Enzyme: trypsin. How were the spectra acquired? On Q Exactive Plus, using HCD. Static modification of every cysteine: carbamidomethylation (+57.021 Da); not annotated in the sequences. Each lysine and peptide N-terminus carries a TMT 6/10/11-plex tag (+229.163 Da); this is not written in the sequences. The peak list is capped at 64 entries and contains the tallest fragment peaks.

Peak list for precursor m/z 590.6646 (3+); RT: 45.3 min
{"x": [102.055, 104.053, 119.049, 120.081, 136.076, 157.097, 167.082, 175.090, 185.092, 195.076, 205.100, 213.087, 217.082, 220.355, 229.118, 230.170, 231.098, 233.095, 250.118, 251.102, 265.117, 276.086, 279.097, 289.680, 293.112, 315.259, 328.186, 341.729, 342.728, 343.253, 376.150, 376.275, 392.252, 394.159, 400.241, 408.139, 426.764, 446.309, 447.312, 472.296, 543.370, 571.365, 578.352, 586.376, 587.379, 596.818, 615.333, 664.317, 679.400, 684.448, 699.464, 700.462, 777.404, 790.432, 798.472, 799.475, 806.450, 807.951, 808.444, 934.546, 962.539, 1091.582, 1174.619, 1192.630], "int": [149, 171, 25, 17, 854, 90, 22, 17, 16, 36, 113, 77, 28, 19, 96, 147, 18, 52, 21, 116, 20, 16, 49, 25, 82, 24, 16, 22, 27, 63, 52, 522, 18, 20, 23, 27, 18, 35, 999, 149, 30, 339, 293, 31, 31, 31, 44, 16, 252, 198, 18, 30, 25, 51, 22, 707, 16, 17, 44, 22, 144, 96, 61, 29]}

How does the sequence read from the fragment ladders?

The precursor appears at m/z 590.6646 with charge 3+; its neutral mass is 1768.972 Da.

y series, C-terminal end first, starting from the mass of water plus a proton (19.018):
y1 376.275: +357.257 = K(+229.16)
y2 447.312: +71.037 = A
y3 578.352: +131.040 = M
y4 679.400: +101.048 = T
y5 808.444: +129.044 = E
How far from the last y ion to MH+? 961.54 = an unassigned stretch

Reading the b ions from the N-terminus, with a proton (1.007) as the start:
b1 343.253: +342.246 = L/I with the terminal +229.16
b2 472.296: +129.043 = E
b3 571.365: +99.069 = V
b4 684.448: +113.083 = L/I
b5 799.475: +115.027 = D
b6 962.539: +163.064 = Y
b7 1091.582: +129.043 = E
b8 1192.630: +101.048 = T
Taking water and the last b ion from MH+ leaves 559.34 = an unassigned stretch

For the matched peptide, IEVIDYETMAK, the calculated mass is 1768.969 Da. Caveat: nothing in these steps tells L from I.

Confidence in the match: confident, 99%
What each peak is: 102.055: imm(E) | 104.053: imm(M) | 136.076: imm(Y) | 205.100: internal TM-CO | 213.087: internal ET-H2O | 229.118: internal EV | 230.170: tag ion | 231.098: internal ET | 233.095: internal TM | 251.102: internal DY-CO | 265.117: internal YE-CO | 279.097: internal DY | 289.680: y3²⁺ | 293.112: internal YE | 315.259: a1 | 328.186: internal VID | 343.253: b1 | 376.150: internal YET-H2O | 376.275: y1 | 394.159: internal YET | 408.139: internal DYE | 447.312: y2 | 472.296: b2 | 543.370: a3 | 571.365: b3 | 578.352: y3 | 679.400: y4 | 684.448: b4 | 790.432: y5-H2O | 799.475: b5 | 808.444: y5 | 934.546: a6 | 962.539: b6 | 1091.582: b7 | 1174.619: b8-H2O | 1192.630: b8